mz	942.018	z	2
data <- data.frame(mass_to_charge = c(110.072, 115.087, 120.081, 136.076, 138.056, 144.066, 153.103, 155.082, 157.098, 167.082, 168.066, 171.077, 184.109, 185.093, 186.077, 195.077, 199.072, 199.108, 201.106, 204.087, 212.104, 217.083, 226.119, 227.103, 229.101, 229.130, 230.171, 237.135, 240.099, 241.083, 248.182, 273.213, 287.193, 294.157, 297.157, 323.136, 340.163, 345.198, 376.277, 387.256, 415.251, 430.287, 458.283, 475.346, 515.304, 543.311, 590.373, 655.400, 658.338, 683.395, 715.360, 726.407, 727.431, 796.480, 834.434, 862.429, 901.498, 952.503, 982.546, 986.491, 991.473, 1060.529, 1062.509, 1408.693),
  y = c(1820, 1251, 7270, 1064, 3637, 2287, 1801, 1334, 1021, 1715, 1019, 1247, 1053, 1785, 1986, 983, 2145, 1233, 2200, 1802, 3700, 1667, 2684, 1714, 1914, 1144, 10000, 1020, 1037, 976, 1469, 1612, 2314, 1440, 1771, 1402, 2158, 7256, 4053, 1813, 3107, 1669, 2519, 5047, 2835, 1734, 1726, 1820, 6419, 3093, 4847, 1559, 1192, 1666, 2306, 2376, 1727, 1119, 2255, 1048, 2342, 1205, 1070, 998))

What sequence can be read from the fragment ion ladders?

Taking the precursor at m/z 942.018 with its charge of 2+, we get a neutral mass of 1882.021 Da.

We read the y series from the C-terminus, starting from water plus a proton (19.018):
y1 376.277: +357.259 = K(+229.16)
y2 475.346: +99.069 = V
y3 590.373: +115.027 = D
y4 727.431: +137.058 = H
y6 901.498: +174.067 = a gap consistent with S + S
Step from the last y ion to MH+: 981.53 = residues left unassigned

b series, reading in from the N-terminus, initial value a proton (1.007):
b1 345.198: +344.191 = D with the terminal +229.16
b2 458.283: +113.085 = L/I
b3 515.304: +57.021 = G
b5 683.395: +168.091 = a gap consistent with A + P
b6 796.480: +113.085 = L/I
b? 982.546: +186.066 = a gap consistent with W, or A + D, or E + G
b? 1408.693: +426.147 = residues left unassigned
From the final b ion to the full peptide (MH+, water subtracted): 456.33 = a gap consistent with K(+229.16) + V

Result: (+229.16)-DLG<168.091>L<186.066><174.067>HDVK(+229.16), incomplete where a mass is shown. Read L as L or I.

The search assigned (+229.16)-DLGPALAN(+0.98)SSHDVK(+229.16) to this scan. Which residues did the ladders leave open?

- PA: calculated 168.090, observed 168.091
- AN(+0.98): calculated 186.064, observed 186.066
- SS: calculated 174.064, observed 174.067
Total: 1882.020 Da calculated, 1882.021 Da from the precursor.

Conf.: confident, 99%
Ion assignments: 376.277 y1 | 475.346 y2 | 590.373 y3 | 727.431 y4 | 901.498 y6 | 345.198 b1 | 458.283 b2 | 515.304 b3 | 683.395 b5 | 796.480 b6 | 982.546 b8 | 1408.693 b12 | 430.287 a2 | 655.400 a5 | 226.119 int(GPA) | 110.072 imm H | 230.171 whole tag